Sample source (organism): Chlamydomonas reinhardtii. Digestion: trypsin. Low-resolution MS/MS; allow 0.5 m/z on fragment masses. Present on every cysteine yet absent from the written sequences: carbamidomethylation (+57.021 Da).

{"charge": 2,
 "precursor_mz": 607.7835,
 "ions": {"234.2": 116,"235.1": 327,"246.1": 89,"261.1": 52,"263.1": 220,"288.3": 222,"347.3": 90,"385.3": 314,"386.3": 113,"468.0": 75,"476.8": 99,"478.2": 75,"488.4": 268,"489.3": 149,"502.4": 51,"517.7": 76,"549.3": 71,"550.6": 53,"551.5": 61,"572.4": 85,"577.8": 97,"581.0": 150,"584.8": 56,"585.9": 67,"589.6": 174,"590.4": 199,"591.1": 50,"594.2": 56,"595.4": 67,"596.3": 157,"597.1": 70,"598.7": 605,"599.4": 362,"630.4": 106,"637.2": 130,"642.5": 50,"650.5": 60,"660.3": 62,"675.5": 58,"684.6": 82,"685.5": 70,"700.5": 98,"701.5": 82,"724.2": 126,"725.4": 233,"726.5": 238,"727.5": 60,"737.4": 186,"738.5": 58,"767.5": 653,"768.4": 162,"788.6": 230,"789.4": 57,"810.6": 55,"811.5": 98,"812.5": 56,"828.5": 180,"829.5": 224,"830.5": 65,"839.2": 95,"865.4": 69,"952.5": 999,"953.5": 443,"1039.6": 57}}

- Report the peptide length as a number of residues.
  10 amino acid residues.

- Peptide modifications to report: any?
  No, there is none to report.

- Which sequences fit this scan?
  #1 YVSQSTWESK: firm

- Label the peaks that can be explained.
  y2 = 234.2, y4 = 549.3, y5 = 650.5, y6 = 737.4, y7 = 865.4, y8 = 952.5, y8^2 = 476.8, b2 = 263.1, b4 = 478.2, a2 = 235.1, precursor-H2O^2 = 598.7, y6 isotope = 738.5, y8 isotope = 953.5

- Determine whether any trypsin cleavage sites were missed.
  None present.

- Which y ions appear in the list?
  y2, y4, y5, y6, y7 and y8.

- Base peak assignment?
  The m/z 952.5 peak is y8, meaning the last 8 residues (SQSTWESK), charge 1+.

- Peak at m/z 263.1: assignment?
  The peak at m/z 263.1 is b2: the first 2 residues (YV), charge 1+.